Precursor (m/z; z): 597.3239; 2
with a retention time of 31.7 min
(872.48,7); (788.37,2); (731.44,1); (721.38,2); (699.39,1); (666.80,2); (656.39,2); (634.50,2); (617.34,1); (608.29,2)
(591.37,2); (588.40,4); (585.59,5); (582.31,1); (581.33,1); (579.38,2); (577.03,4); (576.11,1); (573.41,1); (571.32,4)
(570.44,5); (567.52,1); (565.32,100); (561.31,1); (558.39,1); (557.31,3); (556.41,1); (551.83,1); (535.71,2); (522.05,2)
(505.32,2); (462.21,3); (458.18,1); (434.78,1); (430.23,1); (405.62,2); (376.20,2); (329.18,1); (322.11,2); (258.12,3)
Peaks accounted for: 322.11 is y2 +M(ox)R; 872.48 is b6; 588.40 is parent-H2O 2+
Top hit: (tmt)-AEILSEM(ox)R [probable, 90%]
Error: +0.7 ppm; Protein: 2'-5'-oligoadenylate synthase 3 (OAS3, Q9Y6K5); Residues: 95-102; Neutral mass: 1192.633 Da; Stretches of unproven order: A1-E6, M7-R8

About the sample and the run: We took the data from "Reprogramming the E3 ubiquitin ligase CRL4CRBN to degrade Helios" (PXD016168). This one is from Homo sapiens. The sample: run type: fraction series; strain: Jurkat; material: cells; health: T-cell acute lymphoblastic leukemia cell line; time: 4 hours; tmt channels: vehicle (DMSO) x3, ALV1 1 µM, ALV2 1 µM; fraction: 4. Proteins were digested with trypsin. MS2 spectra: CID, acquired on Orbitrap Fusion Lumos. Fragment tolerance: 0.5 m/z.